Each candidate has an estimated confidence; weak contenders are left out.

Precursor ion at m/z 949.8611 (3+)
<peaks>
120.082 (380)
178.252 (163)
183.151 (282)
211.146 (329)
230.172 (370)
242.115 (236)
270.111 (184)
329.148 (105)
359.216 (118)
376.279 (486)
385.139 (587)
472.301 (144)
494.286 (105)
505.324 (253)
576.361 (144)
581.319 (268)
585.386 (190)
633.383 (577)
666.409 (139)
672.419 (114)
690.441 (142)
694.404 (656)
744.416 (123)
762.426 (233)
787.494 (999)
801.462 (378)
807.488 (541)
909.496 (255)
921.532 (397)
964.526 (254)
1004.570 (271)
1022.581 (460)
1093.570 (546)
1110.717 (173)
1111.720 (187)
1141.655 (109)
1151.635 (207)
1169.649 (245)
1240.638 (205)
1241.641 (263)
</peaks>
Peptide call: [TMT6plex]-ELLSEYEFPGDDIPIIPGSGLK[TMT6plex] (99%)
Chemical formula: C126[13C]8H209N25[15N]2O40
Species: Desulfitobacterium hafniense
Neutral mass: 2846.561 Da
Order not shown by the fragments: P9-I13, P14-I16, G18-L21
Fragment annotation: imm F = 120.082, intact tag = 230.172, int. PGS = 242.115, int. PGD = 270.111, b1 = 359.216, y1 = 376.279, int. PGDD = 385.139, b2 = 472.301, b3 = 585.386, b4 = 672.419, y5 = 690.441, y6 = 787.494, b5 = 801.462, b6 = 964.526, b7 = 1093.570, y9 = 1110.717, y9 isotope = 1111.720, b8 = 1240.638, b8 isotope = 1241.641

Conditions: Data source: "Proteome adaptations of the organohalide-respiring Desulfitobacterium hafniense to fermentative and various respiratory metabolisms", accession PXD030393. Sample origin: Desulfitobacterium hafniense DCB-2. Sample conditions: strain: DCB-2; material: cells; extract: OFF-Gel peptide fraction; fraction: 01. The sample was digested using trypsin. The fragmentation method was HCD, and the measurements were made on Orbitrap Fusion Lumos.